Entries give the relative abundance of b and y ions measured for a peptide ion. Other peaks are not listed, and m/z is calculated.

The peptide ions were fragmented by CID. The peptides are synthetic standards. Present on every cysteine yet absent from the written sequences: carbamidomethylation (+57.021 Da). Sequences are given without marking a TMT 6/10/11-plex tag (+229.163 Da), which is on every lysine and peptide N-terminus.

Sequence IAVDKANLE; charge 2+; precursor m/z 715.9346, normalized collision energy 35
343.254/0.200 [b1] 414.291/0.150 [b2] 493.326/0.220 [b5(2+)] 513.360/0.110 [b3] 528.845/0.140 [b6(2+)]
585.866/0.830 [b7(2+)] 628.387/1.000 [b4] 642.408/0.950 [b8(2+)] 803.482/0.630 [y5] 918.509/0.170 [y6]
985.645/0.020 [b5] 1017.578/0.130 [y7] 1056.682/0.020 [b6] 1088.615/0.430 [y8]

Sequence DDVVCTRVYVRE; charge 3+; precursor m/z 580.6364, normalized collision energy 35
345.197/0.040 [b1] 403.230/0.020 [y3] 460.224/0.170 [b2] 461.759/0.020 [y7(2+)] 538.274/1.000 [b7(2+)]
541.774/0.030 [y8(2+)] 559.292/0.170 [b3] 566.293/0.100 [y4] 640.843/0.370 [y10(2+)] 658.361/0.090 [b4]
665.362/0.100 [y5] 669.340/0.130 [b9(2+)] 698.356/0.110 [y11(2+)] 718.874/0.150 [b10(2+)] 818.392/0.010 [b5]
919.439/0.010 [b6]

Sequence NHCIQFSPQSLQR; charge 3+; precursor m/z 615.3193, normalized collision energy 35
241.140/0.020 [b2(2+)] 303.178/0.040 [y2] 316.180/0.010 [y5(2+)] 321.155/0.370 [b3(2+)] 344.213/0.050 [b1]
364.706/0.290 [y6(2+)] 377.697/0.330 [b4(2+)] 408.222/0.070 [y7(2+)] 416.262/0.030 [y3] 441.726/0.910 [b5(2+)]
481.272/0.260 [b2] 503.294/0.150 [y4] 515.260/0.540 [b6(2+)] 545.786/0.110 [y9(2+)] 558.777/0.430 [b7(2+)]
602.328/0.080 [y10(2+)] 607.303/0.080 [b8(2+)] 631.352/0.070 [y5] 641.303/0.130 [b3] 671.332/0.070 [b9(2+)]
682.343/0.030 [y11(2+)] 714.848/0.020 [b10(2+)] 728.405/1.000 [y6] 750.872/0.020 [y12(2+)] 754.387/0.310 [b4]
771.390/0.040 [b11(2+)] 815.437/0.610 [y7] 835.420/0.090 [b12(2+)] 882.445/0.070 [b5] 962.505/0.500 [y8]
1029.514/0.040 [b6] 1090.564/0.220 [y9] 1116.546/0.060 [b7] 1203.648/0.030 [y10]

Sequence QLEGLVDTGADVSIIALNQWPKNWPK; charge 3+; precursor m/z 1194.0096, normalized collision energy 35
358.229/0.050 [b1] 376.276/0.060 [y1] 471.313/0.050 [b2] 473.328/0.350 [y2] 600.355/0.200 [b3]
614.384/0.260 [y6(2+)] 657.377/0.120 [b4] 659.408/0.100 [y3] 707.424/0.190 [y7(2+)] 770.461/0.390 [b5]
771.453/0.110 [y8(2+)] 773.451/0.110 [y4] 828.475/0.160 [y9(2+)] 869.529/0.450 [b6] 885.017/0.070 [y10(2+)]
920.535/0.150 [y11(2+)] 977.077/0.090 [y12(2+)] 984.556/0.700 [b7] 1033.619/0.050 [y13(2+)] 1077.135/0.150 [y14(2+)]
1085.604/0.190 [b8] 1126.670/0.390 [y15(2+)] 1130.709/0.100 [y5] 1142.625/0.140 [b9] 1184.183/0.080 [y16(2+)]
1213.663/0.130 [b10] 1219.702/0.020 [y17(2+)] 1227.761/1.000 [y6] 1248.212/0.120 [y18(2+)] 1298.736/0.640 [y19(2+)]
1328.690/0.310 [b11] 1356.250/0.070 [y20(2+)] 1404.289/0.070 [b22(2+)] 1405.784/0.290 [y21(2+)] 1413.841/0.410 [y7]
1427.758/0.180 [b12] 1461.310/0.360 [b23(2+)] 1462.326/0.120 [y22(2+)] 1490.837/0.210 [y23(2+)] 1514.790/0.060 [b13]
1541.899/0.130 [y8] 1554.350/0.730 [b24(2+)] 1555.358/0.270 [y24(2+)] 1602.876/0.060 [b25(2+)] 1611.900/0.230 [y25(2+)]
1627.874/0.090 [b14] 1655.942/0.310 [y9] 1740.958/0.170 [b15] 1769.026/0.150 [y10] 1811.995/0.100 [b16]
1840.063/0.190 [y11] 1925.079/0.090 [b17] 1953.147/0.070 [y12]

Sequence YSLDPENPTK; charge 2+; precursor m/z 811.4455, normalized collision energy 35
376.276/0.080 [y1] 393.234/0.040 [b1] 480.266/0.040 [b2] 571.816/0.020 [y8(2+)] 574.376/0.130 [y3]
593.350/0.060 [b3] 688.419/0.110 [y4] 708.377/0.990 [b4] 914.514/1.000 [y6] 934.472/0.050 [b6]
1029.541/0.060 [y7] 1048.515/0.120 [b7] 1142.625/0.020 [y8] 1145.568/0.010 [b8] 1229.657/0.070 [y9]
1246.615/0.030 [b9]

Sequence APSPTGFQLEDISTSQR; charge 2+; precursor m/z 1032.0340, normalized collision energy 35
301.207/0.120 [b1] 390.210/0.030 [y3] 398.260/0.020 [b2] 485.292/0.140 [b3] 491.257/0.050 [y4]
578.289/0.170 [y5] 683.393/0.070 [b5] 690.841/0.010 [y12(2+)] 691.373/1.000 [y6] 740.414/0.060 [b6]
741.365/0.020 [y13(2+)] 789.892/0.220 [y14(2+)] 806.400/0.260 [y7] 833.408/0.040 [y15(2+)] 881.934/0.450 [y16(2+)]
887.482/0.090 [b7] 935.443/0.160 [y8] 1015.541/0.090 [b8] 1048.527/0.160 [y9] 1128.625/0.100 [b9]
1176.585/0.140 [y10] 1257.668/0.190 [b10] 1323.654/0.090 [y11] 1372.695/0.880 [b11] 1380.675/0.190 [y12]
1481.723/0.050 [y13] 1485.779/0.140 [b12] 1572.811/0.050 [b13] 1578.776/0.260 [y14] 1665.808/0.050 [y15]
1673.858/0.030 [b14] 1762.861/0.880 [y16] 1888.949/0.050 [b16]

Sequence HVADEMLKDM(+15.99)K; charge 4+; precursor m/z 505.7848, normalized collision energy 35
233.652/0.070 [b2(2+)] 262.159/0.020 [y2(2+)] 269.171/0.160 [b3(2+)] 319.673/0.070 [y3(2+)] 326.684/0.370 [b4(2+)]
332.537/0.020 [y4(3+)] 367.229/0.180 [b1] 370.232/0.160 [y5(3+)] 376.276/0.240 [y1] 391.206/0.890 [b5(2+)]
413.912/0.140 [y6(3+)] 456.726/0.440 [b6(2+)] 456.926/0.310 [y7(3+)] 461.600/1.000 [b8(3+)] 466.298/0.250 [b2]
495.268/0.050 [y8(3+)] 498.302/0.620 [y4(2+)] 513.268/0.110 [b7(2+)] 518.947/0.030 [y9(3+)] 523.311/0.150 [y2]
537.335/0.110 [b3] 548.955/0.160 [b10(3+)] 551.970/0.030 [y10(3+)] 554.844/0.880 [y5(2+)] 620.364/0.420 [y6(2+)]
638.338/0.360 [y3] 652.362/0.080 [b4] 684.885/0.200 [y7(2+)] 691.897/0.180 [b8(2+)] 742.399/0.430 [y8(2+)]
749.410/0.050 [b9(2+)] 777.917/0.030 [y9(2+)] 781.404/0.180 [b5] 912.445/0.110 [b6]

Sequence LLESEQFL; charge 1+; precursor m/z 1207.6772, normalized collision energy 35
343.254/0.030 [b1] 456.338/0.110 [b2] 585.381/0.310 [b3] 672.413/0.150 [b4] 752.346/0.010 [y6]
801.456/0.500 [b5] 865.430/0.020 [y7] 929.514/0.950 [b6] 1076.583/1.000 [b7]

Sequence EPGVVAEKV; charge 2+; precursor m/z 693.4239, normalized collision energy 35
359.213/0.590 [b1] 456.266/0.060 [b2] 475.344/0.190 [y2] 513.287/0.050 [b3] 514.321/0.130 [y8(2+)]
604.387/0.110 [y3] 612.355/0.200 [b4] 634.884/0.320 [b8(2+)] 675.424/0.240 [y4] 711.424/0.090 [b5]
774.492/0.170 [y5] 782.461/0.050 [b6] 873.561/0.030 [y6] 911.504/0.130 [b7] 930.582/0.040 [y7]
1027.635/1.000 [y8]

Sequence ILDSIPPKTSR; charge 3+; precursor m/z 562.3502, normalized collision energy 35
175.119/0.050 [y1] 343.254/0.100 [b1] 360.732/0.010 [y4(2+)] 363.199/0.020 [y3] 409.258/0.040 [y5(2+)]
456.338/0.090 [b2] 457.785/1.000 [y6(2+)] 514.327/0.040 [y7(2+)] 557.843/0.010 [y8(2+)] 571.365/0.520 [b3]
615.356/0.080 [y9(2+)] 658.397/0.280 [b4] 661.926/0.040 [b8(2+)] 671.898/0.250 [y10(2+)] 712.450/0.030 [b9(2+)]
720.457/0.020 [y4] 755.966/0.150 [b10(2+)] 771.481/0.220 [b5] 817.509/0.080 [y5] 914.562/0.250 [y6]

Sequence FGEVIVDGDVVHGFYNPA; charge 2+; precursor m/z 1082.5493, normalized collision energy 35
563.303/0.040 [b3] 662.371/0.040 [b4] 748.901/0.110 [b12(2+)] 775.455/0.060 [b5] 777.412/0.120 [b13(2+)]
805.363/0.060 [y7] 850.946/0.190 [b14(2+)] 874.524/0.040 [b6] 904.431/0.020 [y8] 932.478/0.190 [b15(2+)]
989.551/1.000 [b7] 1003.500/0.030 [y9] 1038.025/0.040 [b17(2+)] 1046.572/0.020 [b8] 1161.599/0.110 [b9]
1175.548/0.080 [y11] 1260.667/0.080 [b10] 1290.575/0.020 [y12] 1359.736/0.150 [b11] 1389.643/0.010 [y13]
1496.795/0.060 [b12] 1502.727/0.010 [y14] 1601.796/0.010 [y15]